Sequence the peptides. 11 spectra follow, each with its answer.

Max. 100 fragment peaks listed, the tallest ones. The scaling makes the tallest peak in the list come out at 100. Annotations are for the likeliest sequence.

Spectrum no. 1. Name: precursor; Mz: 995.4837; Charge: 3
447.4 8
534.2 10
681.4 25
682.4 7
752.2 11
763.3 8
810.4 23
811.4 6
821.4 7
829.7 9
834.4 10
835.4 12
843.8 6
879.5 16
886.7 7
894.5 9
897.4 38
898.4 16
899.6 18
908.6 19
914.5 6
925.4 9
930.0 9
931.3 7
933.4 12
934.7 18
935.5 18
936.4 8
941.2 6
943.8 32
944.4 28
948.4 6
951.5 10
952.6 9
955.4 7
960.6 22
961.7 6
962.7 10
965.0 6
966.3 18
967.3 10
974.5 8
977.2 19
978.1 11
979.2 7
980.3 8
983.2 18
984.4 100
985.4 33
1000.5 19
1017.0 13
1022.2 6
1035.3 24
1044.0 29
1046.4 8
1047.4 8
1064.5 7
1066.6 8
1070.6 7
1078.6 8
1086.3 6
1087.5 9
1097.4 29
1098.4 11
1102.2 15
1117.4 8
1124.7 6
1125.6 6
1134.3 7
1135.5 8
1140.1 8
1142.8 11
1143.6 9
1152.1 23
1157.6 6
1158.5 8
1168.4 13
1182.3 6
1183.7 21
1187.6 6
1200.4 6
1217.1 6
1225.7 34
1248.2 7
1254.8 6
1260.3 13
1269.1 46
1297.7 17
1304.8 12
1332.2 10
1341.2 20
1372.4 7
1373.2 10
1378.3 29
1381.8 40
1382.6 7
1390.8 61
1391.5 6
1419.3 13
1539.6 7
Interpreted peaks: y5 (447.4); y6 (534.2); y7 (681.4); y8 (810.4); y9 (897.4); y10 (984.4); y11 (1097.4); y12 (1168.4); y18 2+ (925.4); y19 2+ (960.6); y20 2+ (1017.0); y21 2+ (1066.6); y22 2+ (1102.2); y23 2+ (1183.7); y25 2+ (1304.8); y26 2+ (1378.3); b9 (1064.5); b10 (1135.5); b15 2+ (843.8); b16 2+ (908.6); b17 2+ (943.8); b18 2+ (1000.5); b19 2+ (1044.0); b20 2+ (1087.5); b21 2+ (1152.1); b22 2+ (1225.7); b23 2+ (1269.1); b25 2+ (1341.2); b26 2+ (1390.8); b27 2+ (1419.3); b6-H2O (763.3); b8-H2O (933.4); b10-H2O (1117.4); b16-H2O 2+ (899.6); b23-H2O 2+ (1260.3); b25-H2O 2+ (1332.2); b26-H2O 2+ (1381.8); b8 or y19-H2O 2+ (951.5); y13 or b24 2+ (1297.7); y7 isotope (682.4); y8 isotope (811.4); y9 isotope (898.4); y10 isotope (985.4); y11 isotope (1098.4)
Suggested sequence: EVFNQYAVIAGHDIEEAISSEFSGSVGK at M+1 [99%]

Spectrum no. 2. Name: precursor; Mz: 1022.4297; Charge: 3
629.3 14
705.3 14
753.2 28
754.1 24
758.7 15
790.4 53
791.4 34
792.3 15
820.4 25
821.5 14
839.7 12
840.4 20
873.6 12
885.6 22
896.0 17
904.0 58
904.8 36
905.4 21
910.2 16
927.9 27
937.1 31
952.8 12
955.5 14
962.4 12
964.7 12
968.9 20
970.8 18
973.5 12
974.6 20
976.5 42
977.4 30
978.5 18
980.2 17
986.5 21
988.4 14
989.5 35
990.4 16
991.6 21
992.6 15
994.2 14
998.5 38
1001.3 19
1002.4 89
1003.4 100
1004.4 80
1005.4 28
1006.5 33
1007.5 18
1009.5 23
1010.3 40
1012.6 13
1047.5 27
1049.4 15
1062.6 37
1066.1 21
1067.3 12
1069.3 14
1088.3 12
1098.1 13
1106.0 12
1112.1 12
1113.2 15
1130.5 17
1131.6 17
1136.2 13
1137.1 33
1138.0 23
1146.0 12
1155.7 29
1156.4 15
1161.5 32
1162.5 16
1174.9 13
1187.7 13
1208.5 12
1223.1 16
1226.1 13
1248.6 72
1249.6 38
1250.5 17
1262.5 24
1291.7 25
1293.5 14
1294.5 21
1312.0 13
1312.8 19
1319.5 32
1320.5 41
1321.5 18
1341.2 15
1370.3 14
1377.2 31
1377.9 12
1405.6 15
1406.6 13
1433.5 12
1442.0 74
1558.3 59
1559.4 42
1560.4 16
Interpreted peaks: y10 (1069.3); y15 (1558.3); y21 2+ (1161.5); y22 2+ (1226.1); b19 2+ (1062.6); b21 2+ (1155.7); b23 2+ (1248.6); b25 2+ (1312.8); b26 2+ (1377.2); b27 2+ (1442.0); y15 isotope (1559.4)
Suggested sequence: EDLAALEKDYEEVGMDSVEGEGEGAEEY at M+2 [90%]

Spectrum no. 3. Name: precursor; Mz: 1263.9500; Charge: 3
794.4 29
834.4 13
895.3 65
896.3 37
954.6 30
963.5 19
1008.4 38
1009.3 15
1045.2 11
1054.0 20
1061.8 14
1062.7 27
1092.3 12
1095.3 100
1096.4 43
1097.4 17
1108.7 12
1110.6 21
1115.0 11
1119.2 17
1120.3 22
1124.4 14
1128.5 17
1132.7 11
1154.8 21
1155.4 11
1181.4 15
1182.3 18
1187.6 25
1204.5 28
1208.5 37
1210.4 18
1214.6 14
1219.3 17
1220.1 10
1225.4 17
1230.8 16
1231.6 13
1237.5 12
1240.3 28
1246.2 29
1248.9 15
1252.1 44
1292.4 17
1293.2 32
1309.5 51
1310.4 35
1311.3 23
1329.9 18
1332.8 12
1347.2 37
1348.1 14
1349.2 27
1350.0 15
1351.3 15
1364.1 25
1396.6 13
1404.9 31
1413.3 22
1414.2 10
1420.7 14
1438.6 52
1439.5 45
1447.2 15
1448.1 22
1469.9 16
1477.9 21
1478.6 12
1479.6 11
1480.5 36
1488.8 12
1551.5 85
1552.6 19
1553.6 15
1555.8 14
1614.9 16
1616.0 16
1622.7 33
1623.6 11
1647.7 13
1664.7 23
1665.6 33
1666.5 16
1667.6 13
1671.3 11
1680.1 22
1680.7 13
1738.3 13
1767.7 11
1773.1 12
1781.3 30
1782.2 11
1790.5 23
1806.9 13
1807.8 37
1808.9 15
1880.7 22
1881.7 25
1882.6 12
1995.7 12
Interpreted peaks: y7 (794.4); y8 (895.3); y9 (1008.4); y10 (1095.3); y11 (1208.5); y12 (1309.5); y13 (1438.6); y15 (1665.6); y17 (1880.7); y18 (1995.7); y19 2+ (1062.7); y21 2+ (1154.8); y22 2+ (1219.3); y24 2+ (1349.2); y25 2+ (1413.3); y26 2+ (1477.9); y29 2+ (1680.1); y31 2+ (1781.3); b7 (834.4); b8 (963.5); b10 (1204.5); b12 (1480.5); b14 (1664.7); b16 2+ (954.6); b18 2+ (1061.8); b21 2+ (1240.3); b23 2+ (1347.2); b25 2+ (1447.2); b32 2+ (1807.8); y20 2+ or b19 2+ (1119.2); y23 2+ or y12-NH3 (1292.4); y14 or b13 (1551.5); b14-NH3 or y15-H2O (1647.7); y8 isotope (896.3); y9 isotope (1009.3); y10 isotope (1096.4); y12 isotope (1310.4); y13 isotope (1439.5); y15 isotope (1666.5); y17 isotope (1881.7)
Suggested sequence: NISDEKFEQLFEALKDNTNLETLSLTNTGMTDR at M+2 [95%]

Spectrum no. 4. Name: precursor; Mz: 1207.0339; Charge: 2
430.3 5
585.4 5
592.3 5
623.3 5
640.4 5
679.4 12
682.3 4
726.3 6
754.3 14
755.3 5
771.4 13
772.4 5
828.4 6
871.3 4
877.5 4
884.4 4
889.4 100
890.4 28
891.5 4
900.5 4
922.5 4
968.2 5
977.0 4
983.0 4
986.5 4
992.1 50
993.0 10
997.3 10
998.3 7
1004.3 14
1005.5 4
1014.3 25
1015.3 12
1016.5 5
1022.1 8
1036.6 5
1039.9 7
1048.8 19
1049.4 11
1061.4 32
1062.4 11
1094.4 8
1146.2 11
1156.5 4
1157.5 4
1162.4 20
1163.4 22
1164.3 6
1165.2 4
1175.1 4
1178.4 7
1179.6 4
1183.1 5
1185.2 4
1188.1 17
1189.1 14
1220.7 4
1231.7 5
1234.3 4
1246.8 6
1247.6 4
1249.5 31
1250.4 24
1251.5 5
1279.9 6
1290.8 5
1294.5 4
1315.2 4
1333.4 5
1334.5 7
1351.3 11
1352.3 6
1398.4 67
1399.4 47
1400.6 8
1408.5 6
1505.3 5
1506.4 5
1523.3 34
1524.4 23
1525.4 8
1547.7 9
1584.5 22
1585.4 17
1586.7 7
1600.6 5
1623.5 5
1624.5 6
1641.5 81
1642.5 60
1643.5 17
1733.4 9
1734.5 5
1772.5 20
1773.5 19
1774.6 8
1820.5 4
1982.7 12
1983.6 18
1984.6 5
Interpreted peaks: y5 (592.3); y6 (679.4); y8 (889.4); y9 (1004.3); y10 (1061.4); y11 (1162.4); y12 (1249.5); y13 (1398.4); y14 (1584.5); y15 (1641.5); y16 (1772.5); y18 (1982.7); y18 2+ (992.1); y19 2+ (1048.8); b6 (771.4); b7 (828.4); b8 (1014.3); b9 (1163.4); b11 (1351.3); b12 (1408.5); b13 (1523.3); b15 (1733.4); b16 (1820.5); y8-H2O (871.3); y15-H2O (1623.5); y15-NH3 (1624.5); b5-NH3 (623.3); b6-NH3 (754.3); b8-NH3 (997.3); b9-NH3 (1146.2); b11-H2O (1333.4); b11-NH3 (1334.5); b13-H2O (1505.3); b13-NH3 (1506.4); b6-NH3 isotope (755.3); b6 isotope (772.4); y8 isotope (890.4); b8-NH3 isotope (998.3); b8 isotope (1015.3); y10 isotope (1062.4); b9 isotope (1164.3); b11 isotope (1352.3); y13 isotope (1399.4); b13 isotope (1524.4); y14 isotope (1585.4); y15 isotope (1642.5); b15 isotope (1734.5); y16 isotope (1773.5)
Suggested sequence: WENPLMGWC[Methylthio]STGDPLSNMSLK at M+1 [99%]

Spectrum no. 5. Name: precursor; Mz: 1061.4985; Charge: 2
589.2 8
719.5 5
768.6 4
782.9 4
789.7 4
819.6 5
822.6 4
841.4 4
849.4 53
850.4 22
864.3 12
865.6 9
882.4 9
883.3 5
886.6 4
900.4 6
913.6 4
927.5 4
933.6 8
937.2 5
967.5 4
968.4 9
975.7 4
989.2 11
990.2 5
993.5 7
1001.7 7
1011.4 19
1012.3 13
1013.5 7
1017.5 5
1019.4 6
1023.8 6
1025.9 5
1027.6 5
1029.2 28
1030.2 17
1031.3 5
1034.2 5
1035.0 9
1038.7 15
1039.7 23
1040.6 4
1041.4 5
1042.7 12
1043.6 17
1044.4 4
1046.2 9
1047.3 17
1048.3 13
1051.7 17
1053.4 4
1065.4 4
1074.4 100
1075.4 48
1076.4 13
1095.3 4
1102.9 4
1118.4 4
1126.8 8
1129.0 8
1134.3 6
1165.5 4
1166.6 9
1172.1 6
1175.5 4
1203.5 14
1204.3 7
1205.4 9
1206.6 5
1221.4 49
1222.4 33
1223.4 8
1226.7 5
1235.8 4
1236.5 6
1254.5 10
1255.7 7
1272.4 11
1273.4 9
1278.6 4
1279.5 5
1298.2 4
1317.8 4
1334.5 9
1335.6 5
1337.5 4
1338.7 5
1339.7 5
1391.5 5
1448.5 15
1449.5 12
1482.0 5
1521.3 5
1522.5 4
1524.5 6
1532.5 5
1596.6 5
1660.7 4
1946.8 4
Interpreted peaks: y4 (589.2); y6 (849.4); y8 (1074.4); y9 (1221.4); y10 (1334.5); y11 (1391.5); y12 (1448.5); b9 (900.4); b10 (1047.3); b12 (1272.4); b14 (1532.5); b17 (1946.8); y9-H2O (1203.5); b12-H2O (1254.5); a10 (1019.4); parent-H2O 2+ (1051.7); y6 isotope (850.4); b10 isotope (1048.3); y8 isotope (1075.4); y9 isotope (1222.4); b12 isotope (1273.4); y10 isotope (1335.6); y12 isotope (1449.5)
Suggested sequence: YSSSTFGGLFPQPYWNNR at M+1 [90%]

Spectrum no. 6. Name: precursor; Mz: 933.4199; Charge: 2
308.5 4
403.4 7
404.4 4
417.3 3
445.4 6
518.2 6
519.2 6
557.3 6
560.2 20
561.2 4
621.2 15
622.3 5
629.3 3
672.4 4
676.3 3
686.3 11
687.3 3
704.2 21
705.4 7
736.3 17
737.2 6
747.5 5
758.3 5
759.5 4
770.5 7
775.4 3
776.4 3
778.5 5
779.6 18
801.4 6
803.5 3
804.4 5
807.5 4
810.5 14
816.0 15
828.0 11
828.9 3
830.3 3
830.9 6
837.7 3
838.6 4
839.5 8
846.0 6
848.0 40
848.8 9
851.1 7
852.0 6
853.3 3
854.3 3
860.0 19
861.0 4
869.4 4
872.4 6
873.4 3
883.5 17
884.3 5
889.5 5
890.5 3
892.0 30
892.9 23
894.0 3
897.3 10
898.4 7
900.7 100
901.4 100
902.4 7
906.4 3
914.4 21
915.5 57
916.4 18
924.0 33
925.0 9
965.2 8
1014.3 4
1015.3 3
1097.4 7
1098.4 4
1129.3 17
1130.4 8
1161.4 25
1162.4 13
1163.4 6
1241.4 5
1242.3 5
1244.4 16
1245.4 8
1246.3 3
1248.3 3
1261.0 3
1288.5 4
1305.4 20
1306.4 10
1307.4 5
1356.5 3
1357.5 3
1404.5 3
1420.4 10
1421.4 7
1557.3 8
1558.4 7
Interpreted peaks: y5 (621.2); y6 (736.3); y7 (851.1); y8 (965.2); y10 (1161.4); y11 (1248.3); y12 (1305.4); y13 (1420.4); y14 2+ (779.6); y15 2+ (848.0); y16 2+ (883.5); b5 (560.2); b7 (704.2); b10 (1014.3); b11 (1129.3); b12 (1244.4); b15 2+ (810.5); b16 2+ (860.0); y12-NH3 (1288.5); b7-H2O (686.3); a7 (676.3); parent-H2O 2+ (924.0); b5 isotope (561.2); y5 isotope (622.3); b7-H2O isotope (687.3); b7 isotope (705.4); y6 isotope (737.2); b11 isotope (1130.4); y10 isotope (1162.4); b12 isotope (1245.4); y12 isotope (1306.4); y13 isotope (1421.4)
Suggested sequence: VAHHDGSPVNDDNNM[Oxidation]VK at M+1 [99%]

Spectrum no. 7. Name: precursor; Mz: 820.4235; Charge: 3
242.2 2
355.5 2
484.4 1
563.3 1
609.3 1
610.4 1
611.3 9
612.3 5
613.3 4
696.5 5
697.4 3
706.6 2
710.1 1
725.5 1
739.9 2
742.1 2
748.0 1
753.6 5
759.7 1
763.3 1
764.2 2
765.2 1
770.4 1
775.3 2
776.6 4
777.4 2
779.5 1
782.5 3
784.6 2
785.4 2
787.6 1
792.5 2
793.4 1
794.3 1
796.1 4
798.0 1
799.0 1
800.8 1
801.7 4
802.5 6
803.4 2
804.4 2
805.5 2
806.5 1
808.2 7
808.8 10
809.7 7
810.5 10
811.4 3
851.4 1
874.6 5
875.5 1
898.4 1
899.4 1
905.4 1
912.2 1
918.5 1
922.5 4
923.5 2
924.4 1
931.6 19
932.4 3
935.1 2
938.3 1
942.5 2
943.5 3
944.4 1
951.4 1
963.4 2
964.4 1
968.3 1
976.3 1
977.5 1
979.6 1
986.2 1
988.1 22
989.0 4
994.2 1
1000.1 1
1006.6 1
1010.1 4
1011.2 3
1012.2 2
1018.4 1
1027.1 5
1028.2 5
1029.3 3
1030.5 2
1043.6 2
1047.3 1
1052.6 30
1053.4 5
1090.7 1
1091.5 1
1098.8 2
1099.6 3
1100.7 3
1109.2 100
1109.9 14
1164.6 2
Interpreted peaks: y7 (792.5); y14 2+ (753.6); y16 2+ (874.6); y17 2+ (931.6); y18 2+ (988.1); y19 2+ (1052.6); y20 2+ (1109.2); b2 (242.2)
Suggested sequence: LQLELNELSEEIAAIKEASDDK at M+1 [99%]

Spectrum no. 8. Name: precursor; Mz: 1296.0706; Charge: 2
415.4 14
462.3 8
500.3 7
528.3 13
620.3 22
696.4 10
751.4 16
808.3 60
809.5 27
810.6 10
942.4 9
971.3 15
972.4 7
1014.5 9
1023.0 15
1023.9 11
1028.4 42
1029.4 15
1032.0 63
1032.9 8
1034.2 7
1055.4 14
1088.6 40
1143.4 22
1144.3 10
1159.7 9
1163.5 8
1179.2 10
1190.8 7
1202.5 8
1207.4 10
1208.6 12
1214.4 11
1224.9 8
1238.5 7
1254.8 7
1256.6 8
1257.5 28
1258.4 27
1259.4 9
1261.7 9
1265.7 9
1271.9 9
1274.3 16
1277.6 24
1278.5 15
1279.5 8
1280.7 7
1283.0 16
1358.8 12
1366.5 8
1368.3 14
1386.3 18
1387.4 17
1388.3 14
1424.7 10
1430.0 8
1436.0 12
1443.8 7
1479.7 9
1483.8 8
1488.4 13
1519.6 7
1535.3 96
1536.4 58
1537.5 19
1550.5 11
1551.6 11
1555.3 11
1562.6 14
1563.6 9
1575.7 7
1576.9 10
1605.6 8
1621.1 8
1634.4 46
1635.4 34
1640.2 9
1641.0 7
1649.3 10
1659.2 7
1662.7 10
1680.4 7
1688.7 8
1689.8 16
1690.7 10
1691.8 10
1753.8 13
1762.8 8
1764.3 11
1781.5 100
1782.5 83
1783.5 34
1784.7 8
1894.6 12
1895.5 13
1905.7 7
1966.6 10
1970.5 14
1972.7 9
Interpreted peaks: y4 (462.3); y6 (620.3); y7 (751.4); y8 (808.3); y9 (971.3); y10 (1028.4); y12 (1256.6); y18 (1966.6); b4 (528.3); b6 (696.4); b9 (1055.4); y12-H2O (1238.5); y14-NH3 (1519.6); a4 (500.3); y9 isotope (972.4); y10 isotope (1029.4)
Suggested sequence: LWDIPAIFVC[Trioxidation]ENNGYGMGTSAER [90%]

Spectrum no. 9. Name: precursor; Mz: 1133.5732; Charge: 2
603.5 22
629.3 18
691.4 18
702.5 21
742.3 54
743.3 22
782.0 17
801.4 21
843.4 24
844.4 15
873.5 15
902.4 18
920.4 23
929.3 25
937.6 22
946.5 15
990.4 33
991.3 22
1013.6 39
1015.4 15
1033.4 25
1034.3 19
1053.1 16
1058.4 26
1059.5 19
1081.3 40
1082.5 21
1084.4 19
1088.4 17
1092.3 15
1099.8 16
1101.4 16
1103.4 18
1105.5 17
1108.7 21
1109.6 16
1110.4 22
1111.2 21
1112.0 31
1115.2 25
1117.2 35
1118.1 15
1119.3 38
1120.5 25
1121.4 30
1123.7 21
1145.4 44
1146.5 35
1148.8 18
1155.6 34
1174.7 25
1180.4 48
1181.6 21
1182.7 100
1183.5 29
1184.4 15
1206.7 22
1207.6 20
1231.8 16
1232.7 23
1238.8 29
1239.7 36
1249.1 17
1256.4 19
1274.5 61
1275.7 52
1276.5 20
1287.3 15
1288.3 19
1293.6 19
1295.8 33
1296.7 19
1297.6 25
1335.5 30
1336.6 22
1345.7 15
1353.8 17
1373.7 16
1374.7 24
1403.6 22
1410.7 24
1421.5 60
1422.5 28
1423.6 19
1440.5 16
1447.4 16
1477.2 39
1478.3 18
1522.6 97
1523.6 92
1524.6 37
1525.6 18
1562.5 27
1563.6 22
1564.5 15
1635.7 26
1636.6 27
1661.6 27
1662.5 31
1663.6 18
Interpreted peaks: y7 (801.4); y8 (929.3); y9 (1058.4); y10 (1145.4); y11 (1274.5); y12 (1421.5); y13 (1522.6); y14 (1635.7); b6 (742.3); b7 (843.4); b8 (990.4); b9 (1119.3); b11 (1335.5); b13 (1562.5); b14 (1661.6); y12-H2O (1403.6); b9-H2O (1101.4); y6 or y12-H2O 2+ (702.5); parent-H2O 2+ (1123.7); b6 isotope (743.3); b7 isotope (844.4); b8 isotope (991.3); y9 isotope (1059.5); b9 isotope (1120.5); y10 isotope (1146.5); y11 isotope (1275.7); b11 isotope (1336.6); y12 isotope (1422.5); y13 isotope (1523.6); b13 isotope (1563.6); y14 isotope (1636.6); b14 isotope (1662.5)
Suggested sequence: KGFC[Methylthio]FITFESEQVVTELLK at M+2 [99%]

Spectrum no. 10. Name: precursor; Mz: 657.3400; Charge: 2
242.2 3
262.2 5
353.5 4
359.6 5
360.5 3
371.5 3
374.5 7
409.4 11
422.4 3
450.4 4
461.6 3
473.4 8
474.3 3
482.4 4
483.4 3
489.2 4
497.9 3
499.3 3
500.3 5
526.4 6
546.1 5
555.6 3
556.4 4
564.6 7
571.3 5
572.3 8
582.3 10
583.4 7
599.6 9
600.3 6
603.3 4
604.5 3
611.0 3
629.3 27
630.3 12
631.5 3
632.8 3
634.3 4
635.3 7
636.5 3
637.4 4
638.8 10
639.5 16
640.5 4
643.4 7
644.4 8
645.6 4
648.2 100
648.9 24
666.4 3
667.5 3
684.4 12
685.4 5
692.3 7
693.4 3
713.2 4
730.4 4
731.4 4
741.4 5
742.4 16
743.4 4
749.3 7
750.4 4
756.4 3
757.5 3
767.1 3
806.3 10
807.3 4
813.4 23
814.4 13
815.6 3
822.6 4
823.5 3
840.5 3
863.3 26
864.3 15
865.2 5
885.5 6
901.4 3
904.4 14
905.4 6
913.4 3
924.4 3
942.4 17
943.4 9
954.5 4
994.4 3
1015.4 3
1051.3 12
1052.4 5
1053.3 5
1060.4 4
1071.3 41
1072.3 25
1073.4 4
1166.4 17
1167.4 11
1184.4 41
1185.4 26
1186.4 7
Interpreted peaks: y4 (572.3); y5 (629.3); y6 (742.4); y7 (813.4); y8 (942.4); y9 (1071.3); y10 (1184.4); b2 (242.2); b4 (500.3); b5 (571.3); b6 (684.4); b7 (741.4); b8 (904.4); b9 (1051.3); b10 (1166.4); y8-H2O (924.4); parent-H2O 2+ (648.2); y5 isotope (630.3); b6 isotope (685.4); y6 isotope (743.4); y7 isotope (814.4); b8 isotope (905.4); y8 isotope (943.4); b9 isotope (1052.4); y9 isotope (1072.3); b10 isotope (1167.4); y10 isotope (1185.4)
Suggested sequence: KLEEALGYFDK at M+1 [99%]

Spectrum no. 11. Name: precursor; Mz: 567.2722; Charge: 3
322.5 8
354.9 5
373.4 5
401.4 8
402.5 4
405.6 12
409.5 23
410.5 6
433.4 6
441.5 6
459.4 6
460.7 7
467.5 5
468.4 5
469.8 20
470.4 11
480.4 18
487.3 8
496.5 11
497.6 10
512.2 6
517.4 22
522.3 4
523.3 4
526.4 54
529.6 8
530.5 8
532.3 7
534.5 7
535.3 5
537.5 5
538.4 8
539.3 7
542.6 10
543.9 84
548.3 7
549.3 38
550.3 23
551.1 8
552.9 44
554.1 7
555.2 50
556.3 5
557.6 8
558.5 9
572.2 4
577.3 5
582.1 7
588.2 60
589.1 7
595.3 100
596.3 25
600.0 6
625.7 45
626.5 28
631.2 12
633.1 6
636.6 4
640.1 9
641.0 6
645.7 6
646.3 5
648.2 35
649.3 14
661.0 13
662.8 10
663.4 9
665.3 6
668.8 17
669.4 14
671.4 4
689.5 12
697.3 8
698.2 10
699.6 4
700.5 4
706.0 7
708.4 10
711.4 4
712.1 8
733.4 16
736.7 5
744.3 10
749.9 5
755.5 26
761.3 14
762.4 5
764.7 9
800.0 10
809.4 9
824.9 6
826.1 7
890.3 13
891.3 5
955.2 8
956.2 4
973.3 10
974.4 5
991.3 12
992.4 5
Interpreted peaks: y4 (480.4); y5 (595.3); y6 (708.4); y7 (809.4); y7 2+ (405.6); y8 2+ (469.8); y9 2+ (526.4); y13 2+ (764.7); b5 (549.3); b6 (648.2); b7 (761.3); b8 (890.3); b9 (991.3); b9 2+ (496.5); b10 2+ (552.9); b13 2+ (689.5); b6-NH3 (631.2); b10-H2O 2+ (543.9); y5 isotope (596.3); b7 isotope (762.4); b8 isotope (891.3); b9 isotope (992.4)
Suggested sequence: GNDDFVLETLDASFR at M+1 [99%]

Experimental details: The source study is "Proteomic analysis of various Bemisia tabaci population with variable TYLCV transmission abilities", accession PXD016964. The sample was sourced from Bemisia tabaci. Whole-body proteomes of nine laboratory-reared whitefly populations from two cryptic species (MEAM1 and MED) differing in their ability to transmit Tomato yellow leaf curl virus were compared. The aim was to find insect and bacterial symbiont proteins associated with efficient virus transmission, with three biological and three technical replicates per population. Digestion enzyme: trypsin. Measured on LTQ Orbitrap Velos. Fragment tolerance: 0.5 m/z.